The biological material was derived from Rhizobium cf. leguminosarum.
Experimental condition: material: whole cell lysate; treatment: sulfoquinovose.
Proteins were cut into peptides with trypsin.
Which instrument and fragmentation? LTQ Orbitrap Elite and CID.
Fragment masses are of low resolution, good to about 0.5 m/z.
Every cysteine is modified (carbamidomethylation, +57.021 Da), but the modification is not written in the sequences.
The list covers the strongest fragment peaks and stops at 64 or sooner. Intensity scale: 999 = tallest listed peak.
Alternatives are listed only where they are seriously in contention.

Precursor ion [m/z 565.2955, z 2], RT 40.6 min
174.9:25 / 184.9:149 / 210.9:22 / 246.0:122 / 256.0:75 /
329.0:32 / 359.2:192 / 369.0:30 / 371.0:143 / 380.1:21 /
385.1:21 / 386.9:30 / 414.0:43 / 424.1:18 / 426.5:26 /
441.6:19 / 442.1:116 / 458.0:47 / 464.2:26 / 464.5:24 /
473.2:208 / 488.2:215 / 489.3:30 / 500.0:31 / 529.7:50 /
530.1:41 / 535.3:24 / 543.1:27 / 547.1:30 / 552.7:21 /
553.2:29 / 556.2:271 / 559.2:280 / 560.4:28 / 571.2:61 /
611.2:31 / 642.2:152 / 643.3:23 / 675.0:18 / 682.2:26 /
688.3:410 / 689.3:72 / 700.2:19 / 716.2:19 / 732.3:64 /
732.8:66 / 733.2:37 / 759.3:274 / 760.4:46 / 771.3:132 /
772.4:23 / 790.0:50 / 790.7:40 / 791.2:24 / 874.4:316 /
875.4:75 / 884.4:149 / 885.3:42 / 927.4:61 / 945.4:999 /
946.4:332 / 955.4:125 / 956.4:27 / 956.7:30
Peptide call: AIADAEAELAR
ID confidence: 0.99
Elemental formula: C47H80N14O18; Mass error: -0.9 ppm; Share of listed intensity explained: 84%; Observed mass: 1128.576 Da
Assigned peaks:
m/z 174.9: y1
m/z 246.0: y2
m/z 359.2: y3
m/z 488.2: y4
m/z 559.2: y5
m/z 688.3: y6
m/z 759.3: y7
m/z 380.1: y7^2+
m/z 874.4: y8
m/z 945.4: y9
m/z 473.2: y9^2+
m/z 529.7: y10^2+
m/z 184.9: b2
m/z 256.0: b3
m/z 371.0: b4
m/z 442.1: b5
m/z 571.2: b6
m/z 642.2: b7
m/z 771.3: b8
m/z 884.4: b9
m/z 955.4: b10
m/z 424.1: b5-H2O
m/z 553.2: b6-H2O
m/z 556.2: precursor-H2O^2+
m/z 489.3: y4 M+1
m/z 560.4: y5 M+1
m/z 643.3: b7 M+1
m/z 689.3: y6 M+1
m/z 760.4: y7 M+1
m/z 772.4: b8 M+1
m/z 875.4: y8 M+1
m/z 885.3: b9 M+1
m/z 946.4: y9 M+1
m/z 956.4: b10 M+1